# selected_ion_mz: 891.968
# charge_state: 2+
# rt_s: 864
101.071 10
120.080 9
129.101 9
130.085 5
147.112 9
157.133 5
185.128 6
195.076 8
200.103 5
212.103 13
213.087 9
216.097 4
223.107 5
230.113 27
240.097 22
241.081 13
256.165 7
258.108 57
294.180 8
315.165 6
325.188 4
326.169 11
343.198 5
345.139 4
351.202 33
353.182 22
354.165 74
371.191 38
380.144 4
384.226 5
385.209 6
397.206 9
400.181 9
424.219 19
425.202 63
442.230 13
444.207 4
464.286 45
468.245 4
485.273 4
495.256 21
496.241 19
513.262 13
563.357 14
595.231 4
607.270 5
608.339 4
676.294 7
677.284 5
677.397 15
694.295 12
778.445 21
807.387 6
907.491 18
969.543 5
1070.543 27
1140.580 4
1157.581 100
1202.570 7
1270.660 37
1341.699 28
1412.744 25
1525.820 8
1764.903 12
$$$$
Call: QELAAISYETNVLGFK
Match probability: 0.99
Alternative assignments: none in contention
Modified residues: none; Explained intensity: 87%; Order taken from the database: Q1-E2
Fragment matches: a1 = 101.071, imm. F = 120.080, y1-H2O = 129.101, y1-NH3 = 130.085, y1 = 147.112, int LA-CO = 157.133, int LA = 185.128, int TN = 216.097, a2 = 230.113, b2-H2O = 240.097, b2-NH3 = 241.081, int LAA = 256.165, b2 = 258.108, y2 = 294.180, int TNV = 315.165, a3 = 343.198, int ETN = 345.139, y3 = 351.202, b3-H2O = 353.182, b3-NH3 = 354.165, b3 = 371.191, int SYE = 380.144, int NVLG = 384.226, int ELAA = 385.209, b4-H2O = 424.219, b4-NH3 = 425.202, b4 = 442.230, int ETNV = 444.207, y4 = 464.286, a5 = 485.273, b5-H2O = 495.256, b5-NH3 = 496.241, b5 = 513.262, y5 = 563.357, b6-H2O = 608.339, y6 = 677.397, y7 = 778.445, y8 = 907.491, y9 = 1070.543, y10 = 1157.581, b11-H2O = 1202.570, y11 = 1270.660, y12 = 1341.699, y13 = 1412.744, y14 = 1525.820

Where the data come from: Enzyme used for proteolysis: trypsin. Spectra from Orbitrap Fusion Lumos.